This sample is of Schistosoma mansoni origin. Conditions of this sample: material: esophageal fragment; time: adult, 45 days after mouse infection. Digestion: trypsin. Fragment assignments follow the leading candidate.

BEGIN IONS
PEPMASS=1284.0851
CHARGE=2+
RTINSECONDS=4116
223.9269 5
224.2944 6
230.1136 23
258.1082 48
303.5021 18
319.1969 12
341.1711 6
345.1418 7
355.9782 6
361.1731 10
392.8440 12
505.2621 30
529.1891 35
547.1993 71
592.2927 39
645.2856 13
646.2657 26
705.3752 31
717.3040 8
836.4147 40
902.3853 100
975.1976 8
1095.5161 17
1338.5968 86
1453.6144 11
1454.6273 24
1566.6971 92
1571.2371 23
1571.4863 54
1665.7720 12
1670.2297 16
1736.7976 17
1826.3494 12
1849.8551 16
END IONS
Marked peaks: 319.1969 -> y3 +TAK, 505.2621 -> y5 +GE, 592.2927 -> y6 +S, 705.3752 -> y7 +L, 836.4147 -> y8 +M, 1095.5161 -> y10 +C[Carbamidomethyl]V, 1338.5968 -> y13 +GAD, 1453.6144 -> y14 +D, 1566.6971 -> y15 +L, 1665.7720 -> y16 +V, 1736.7976 -> y17 +A, 258.1082 -> b2 +[Carbamidomethyl]-AE, 345.1418 -> b3 +S, 547.1993 -> b5 +SD, 646.2657 -> b6 +V, 717.3040 -> b7 +A, 902.3853 -> b9 +NA, 529.1891 -> b5-H2O, 1454.6273 -> b15-H2O, 230.1136 -> a2
Call: [Carbamidomethyl]-AESSDVANAVLDGADC[Carbamidomethyl]VMLSGETAK
Match confidence: moderate, 75%
Also possible: n/a